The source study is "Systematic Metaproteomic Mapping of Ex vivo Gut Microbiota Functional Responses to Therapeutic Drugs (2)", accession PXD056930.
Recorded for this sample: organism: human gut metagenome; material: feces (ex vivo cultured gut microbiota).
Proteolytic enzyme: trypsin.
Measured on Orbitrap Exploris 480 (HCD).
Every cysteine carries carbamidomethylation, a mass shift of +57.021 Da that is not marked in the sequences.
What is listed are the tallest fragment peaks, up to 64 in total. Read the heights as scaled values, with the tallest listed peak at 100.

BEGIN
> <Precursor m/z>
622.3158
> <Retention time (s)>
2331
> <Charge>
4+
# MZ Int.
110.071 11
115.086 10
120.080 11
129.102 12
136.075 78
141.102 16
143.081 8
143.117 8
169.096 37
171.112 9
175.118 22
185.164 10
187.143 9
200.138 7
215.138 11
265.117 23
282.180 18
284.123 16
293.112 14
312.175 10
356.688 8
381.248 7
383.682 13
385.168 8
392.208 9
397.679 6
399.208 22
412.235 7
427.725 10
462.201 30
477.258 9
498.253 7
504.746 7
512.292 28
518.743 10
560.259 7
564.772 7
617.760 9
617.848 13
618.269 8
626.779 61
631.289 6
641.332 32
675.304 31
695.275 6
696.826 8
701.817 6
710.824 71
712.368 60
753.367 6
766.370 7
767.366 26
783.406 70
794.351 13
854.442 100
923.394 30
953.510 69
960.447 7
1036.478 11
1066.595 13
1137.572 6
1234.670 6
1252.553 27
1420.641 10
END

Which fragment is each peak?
{"175.12": "y_1", "312.18": "y_2", "399.21": "y_3", "512.29": "y_4", "641.33": "y_5", "712.37": "y_6", "356.69": "y_6^2", "783.41": "y_7", "392.21": "y_7^2", "854.44": "y_8", "427.73": "y_8^2", "953.51": "y_9", "477.26": "y_9^2", "1066.60": "y_10", "617.85": "y_12^2", "412.24": "y_12^3", "293.11": "b_2", "794.35": "b_7", "397.68": "b_7^2", "923.39": "b_8", "462.20": "b_8^2", "1036.48": "b_9", "518.74": "b_9^2", "1252.55": "b_11", "626.78": "b_11^2", "675.30": "b_12^2", "1420.64": "b_13", "710.82": "b_13^2", "767.37": "b_14^2", "560.26": "b_10-H2O^2", "701.82": "b_13-H2O^2", "265.12": "a_2", "115.09": "int(AA-CO)", "141.10": "int(PA-CO)", "143.08": "int(AA)", "143.12": "int(VA-CO)", "169.10": "int(PA)", "171.11": "int(VA)", "187.14": "int(IT-CO)", "215.14": "int(IT)", "282.18": "int(PAI)", "284.12": "int(DPA)", "381.25": "int(PAIV)", "385.17": "int(TDPA)", "110.07": "imm(H)", "136.08": "imm(Y)"}

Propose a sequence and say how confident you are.
YEAHHGVEITDPAIVAAAELSHR
Match confidence: very high, 99%

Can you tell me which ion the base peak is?
The signal at m/z 854.442 is annotated y_8: the last 8 residues (AAAELSHR), charge 1+.

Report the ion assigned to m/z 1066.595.
The annotation at m/z 1066.595 is y_10, which stands for the last 10 residues (IVAAAELSHR), charge 1+.

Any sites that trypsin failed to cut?
No, none.

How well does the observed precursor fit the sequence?
Calc. m/z 622.3160, error -0.4 ppm.